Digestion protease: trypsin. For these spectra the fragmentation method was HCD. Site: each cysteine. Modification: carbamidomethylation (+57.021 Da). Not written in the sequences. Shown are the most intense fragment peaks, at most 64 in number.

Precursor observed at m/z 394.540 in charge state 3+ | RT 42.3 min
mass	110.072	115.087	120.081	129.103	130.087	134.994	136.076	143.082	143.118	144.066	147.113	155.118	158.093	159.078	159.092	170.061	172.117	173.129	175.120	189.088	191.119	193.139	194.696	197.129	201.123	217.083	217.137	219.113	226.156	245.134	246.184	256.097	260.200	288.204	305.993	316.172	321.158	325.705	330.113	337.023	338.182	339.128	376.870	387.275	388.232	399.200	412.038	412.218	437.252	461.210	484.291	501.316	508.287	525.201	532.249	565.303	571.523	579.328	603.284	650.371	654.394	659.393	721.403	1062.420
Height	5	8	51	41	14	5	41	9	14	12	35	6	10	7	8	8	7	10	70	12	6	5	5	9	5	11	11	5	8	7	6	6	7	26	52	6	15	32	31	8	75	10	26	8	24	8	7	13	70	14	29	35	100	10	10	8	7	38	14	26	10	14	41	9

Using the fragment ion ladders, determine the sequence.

Precursor record: m/z 394.540 | charge 3+ | neutral mass 1180.598 Da.

With water plus a proton (19.018) as the starting point, the y ladder from the C-terminus reads:
y1 175.120: +156.102 = R
y2 338.182: +163.062 = Y
y3 437.252: +99.070 = V
y4 508.287: +71.035 = A
y5 579.328: +71.041 = A
y6 650.371: +71.043 = A
y7 721.403: +71.032 = A
What is left from the last y ion to MH+: 460.20 = a gap, left open

b-ion ladder, read starting at the N-terminus, from a single proton (1.007):
b2 217.083: +216.076 = a gap consistent with D + T, or E + S
b4 461.210: +244.127 = a gap consistent with F + P, or L/I + M
b5 532.249: +71.039 = A
b6 603.284: +71.035 = A

Sequence with mass gaps: <gap 216.076><gap 244.127>AAAAVYR.

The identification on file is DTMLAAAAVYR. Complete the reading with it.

The gap of 216.076 is DT, calculated 216.075.
The gap of 244.127 is ML, calculated 244.125.
Whole peptide: calculated 1180.591 Da, measured 1180.598.

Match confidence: 99%
Identified fragments:
175.120,y1
338.182,y2
437.252,y3
508.287,y4
579.328,y5
650.371,y6
721.403,y7
217.083,b2
461.210,b4
532.249,b5
603.284,b6
158.093,y1-17
321.158,y2-17
330.113,b3-18
189.088,a2
115.087,internal-AA-28
143.082,internal-AA
217.137,internal-ML-28
245.134,internal-ML
316.172,internal-MLA
136.076,Y immonium